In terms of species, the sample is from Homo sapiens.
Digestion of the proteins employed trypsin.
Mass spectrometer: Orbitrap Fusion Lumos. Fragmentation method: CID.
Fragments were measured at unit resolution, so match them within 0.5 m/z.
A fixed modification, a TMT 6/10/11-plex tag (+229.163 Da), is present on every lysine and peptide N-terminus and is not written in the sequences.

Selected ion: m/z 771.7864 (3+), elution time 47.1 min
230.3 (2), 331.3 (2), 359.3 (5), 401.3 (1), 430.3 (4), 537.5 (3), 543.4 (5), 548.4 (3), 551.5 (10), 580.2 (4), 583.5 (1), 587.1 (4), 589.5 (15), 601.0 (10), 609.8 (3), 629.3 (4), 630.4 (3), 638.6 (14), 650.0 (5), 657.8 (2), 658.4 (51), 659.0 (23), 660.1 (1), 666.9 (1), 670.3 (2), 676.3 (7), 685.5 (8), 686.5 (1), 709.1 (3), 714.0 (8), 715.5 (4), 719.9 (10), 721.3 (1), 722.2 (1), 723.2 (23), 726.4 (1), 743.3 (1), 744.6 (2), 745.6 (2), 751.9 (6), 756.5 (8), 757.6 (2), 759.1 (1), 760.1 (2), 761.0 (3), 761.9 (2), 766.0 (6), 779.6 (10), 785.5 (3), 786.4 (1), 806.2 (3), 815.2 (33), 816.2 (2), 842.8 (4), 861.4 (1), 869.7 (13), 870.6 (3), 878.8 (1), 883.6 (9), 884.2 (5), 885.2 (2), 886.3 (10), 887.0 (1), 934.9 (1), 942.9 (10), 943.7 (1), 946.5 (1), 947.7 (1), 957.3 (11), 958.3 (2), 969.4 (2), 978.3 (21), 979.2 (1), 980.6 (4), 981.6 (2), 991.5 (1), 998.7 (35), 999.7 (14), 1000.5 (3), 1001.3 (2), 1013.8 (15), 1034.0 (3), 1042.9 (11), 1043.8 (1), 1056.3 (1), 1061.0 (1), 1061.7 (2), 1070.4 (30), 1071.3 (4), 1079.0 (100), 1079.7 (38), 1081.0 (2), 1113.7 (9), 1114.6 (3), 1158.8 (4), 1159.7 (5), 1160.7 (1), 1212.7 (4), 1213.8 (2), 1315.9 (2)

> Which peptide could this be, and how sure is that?
EALSNKVDELAHFLLR
Match confidence: firm

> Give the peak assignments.
359.3 is b(1), 430.3 is b(2), 543.4 is b(3), 548.4 is y(4), 551.5 is b(6)^2, 589.5 is b(12)^3, 601.0 is b(7)^2, 638.6 is b(13)^3, 658.4 is b(8)^2, 685.5 is y(5), 686.5 is y(5) iso1, 723.2 is b(9)^2, 744.6 is b(5), 756.5 is y(6), 757.6 is y(6) iso1, 766.0 is p-H2O^3, 779.6 is b(10)^2, 785.5 is y(11)^2, 815.2 is b(11)^2, 842.8 is y(12)^2, 869.7 is y(7), 870.6 is y(7) iso1, 883.6 is b(12)^2, 886.3 is y(13)^2, 942.9 is y(14)^2, 957.3 is b(13)^2, 978.3 is y(15)^2, 998.7 is y(8), 999.7 is y(8) iso1, 1013.8 is b(14)^2, 1070.4 is b(15)^2, 1113.7 is y(9), 1114.6 is y(9) iso1, 1212.7 is y(10), 1213.8 is y(10) iso1

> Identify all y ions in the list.
y4, y5, y6, y7, y8, y9, y10, y11, y12, y13, y14 and y15.

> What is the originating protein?
Melanoma-associated antigen 4 (MAGEA4, P43358), residues 108 to 123.